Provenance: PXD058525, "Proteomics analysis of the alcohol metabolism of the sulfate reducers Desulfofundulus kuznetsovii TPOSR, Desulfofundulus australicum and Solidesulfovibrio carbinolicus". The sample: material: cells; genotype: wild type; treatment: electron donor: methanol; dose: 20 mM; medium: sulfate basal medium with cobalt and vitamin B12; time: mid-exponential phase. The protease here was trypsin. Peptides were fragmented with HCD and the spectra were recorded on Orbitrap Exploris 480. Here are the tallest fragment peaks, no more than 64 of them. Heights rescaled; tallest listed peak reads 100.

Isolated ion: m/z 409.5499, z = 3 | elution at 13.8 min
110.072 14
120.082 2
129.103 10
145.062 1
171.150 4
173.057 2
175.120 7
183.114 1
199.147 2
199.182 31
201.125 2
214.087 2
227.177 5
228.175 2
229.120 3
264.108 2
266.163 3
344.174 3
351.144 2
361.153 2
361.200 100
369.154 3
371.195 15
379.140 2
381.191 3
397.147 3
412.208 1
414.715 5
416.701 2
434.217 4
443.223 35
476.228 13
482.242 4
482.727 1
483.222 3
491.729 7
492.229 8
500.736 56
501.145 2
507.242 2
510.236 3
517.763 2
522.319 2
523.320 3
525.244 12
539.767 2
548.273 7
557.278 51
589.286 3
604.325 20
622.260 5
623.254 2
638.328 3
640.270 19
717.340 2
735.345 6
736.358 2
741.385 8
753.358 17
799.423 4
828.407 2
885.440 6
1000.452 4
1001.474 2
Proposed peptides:
1. ILDGSHKDWR	firm
Mods: none | Explained intensity: 75% | Bonds covered: 9 of 9 | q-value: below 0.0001 | From protein: Glyceraldehyde-3-phosphate dehydrogenase (gap, A0A4P6HKA0) | Protein positions: 185-194 | Residues the ladder does not order: none
What each peak is: 110.072 imm(H), 145.062 int. GS, 173.057 int. DG, 175.120 y1, 199.182 a2, 201.125 int. LD-28, 227.177 b2, 229.120 int. LD, 266.163 int. HK, 344.174 y2-17, 361.200 y2, 371.195 y5^2, 381.191 int. HKD, 397.147 int. DGSH, 414.715 y6^2, 434.217 y7-18^2, 443.223 y7^2, 476.228 y3, 491.729 y8-18^2, 492.229 y8-18^2 iso1, 500.736 y8^2, 517.763 b9-18^2, 548.273 y9-18^2, 557.278 y9^2, 604.325 y4, 741.385 y5, 885.440 y7